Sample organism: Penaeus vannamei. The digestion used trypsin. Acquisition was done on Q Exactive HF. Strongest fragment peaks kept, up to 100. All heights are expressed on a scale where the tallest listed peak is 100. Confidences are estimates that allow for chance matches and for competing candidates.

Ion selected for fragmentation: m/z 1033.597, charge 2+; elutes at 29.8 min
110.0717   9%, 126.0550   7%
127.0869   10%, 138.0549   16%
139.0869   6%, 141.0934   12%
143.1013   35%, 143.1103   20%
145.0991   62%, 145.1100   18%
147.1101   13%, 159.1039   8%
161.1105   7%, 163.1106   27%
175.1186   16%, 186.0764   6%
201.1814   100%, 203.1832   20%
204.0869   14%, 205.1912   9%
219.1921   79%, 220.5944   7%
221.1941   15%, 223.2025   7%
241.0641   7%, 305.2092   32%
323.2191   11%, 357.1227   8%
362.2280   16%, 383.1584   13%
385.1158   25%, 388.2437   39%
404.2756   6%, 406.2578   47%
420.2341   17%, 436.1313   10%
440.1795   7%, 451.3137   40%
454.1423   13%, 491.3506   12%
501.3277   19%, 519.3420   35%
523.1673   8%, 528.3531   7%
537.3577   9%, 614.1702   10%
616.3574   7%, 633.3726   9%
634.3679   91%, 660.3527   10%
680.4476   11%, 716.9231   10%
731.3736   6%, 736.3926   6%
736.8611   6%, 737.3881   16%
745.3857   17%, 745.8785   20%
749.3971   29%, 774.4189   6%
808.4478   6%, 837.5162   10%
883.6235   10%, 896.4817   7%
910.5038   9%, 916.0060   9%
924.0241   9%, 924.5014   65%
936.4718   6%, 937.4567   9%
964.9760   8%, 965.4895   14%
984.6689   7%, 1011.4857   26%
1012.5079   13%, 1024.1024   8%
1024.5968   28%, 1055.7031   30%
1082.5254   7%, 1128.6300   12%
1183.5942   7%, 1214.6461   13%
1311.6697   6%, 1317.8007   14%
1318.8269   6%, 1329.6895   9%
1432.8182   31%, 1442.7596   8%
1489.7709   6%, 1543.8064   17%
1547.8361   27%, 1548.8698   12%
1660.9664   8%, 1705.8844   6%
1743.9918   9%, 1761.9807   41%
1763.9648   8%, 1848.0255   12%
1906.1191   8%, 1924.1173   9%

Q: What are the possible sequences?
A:
#1 (itraq8)-TLN(deam)DFDATK(itraq8)K(itraq8)	confident, 99%

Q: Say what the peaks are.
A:
m/z 406.26: b_1
m/z 451.31: y_1
m/z 491.35: a_2
m/z 501.33: b_2-H2O
m/z 519.34: b_2
m/z 616.36: b_3-H2O
m/z 634.37: b_3
m/z 716.92: y_7 2+
m/z 731.37: b_4-H2O
m/z 749.40: b_4
m/z 774.42: y_8 2+
m/z 808.45: b_9 2+
m/z 883.62: y_2
m/z 896.48: b_5
m/z 984.67: y_3
m/z 1011.49: b_6
m/z 1024.60: precursor-H2O 2+
m/z 1055.70: y_4
m/z 1082.53: b_7
m/z 1183.59: b_8
m/z 1317.80: y_6
m/z 1432.82: y_7
m/z 1547.84: y_8
m/z 1660.97: y_9

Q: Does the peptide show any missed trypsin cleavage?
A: Yes, 1: after K9.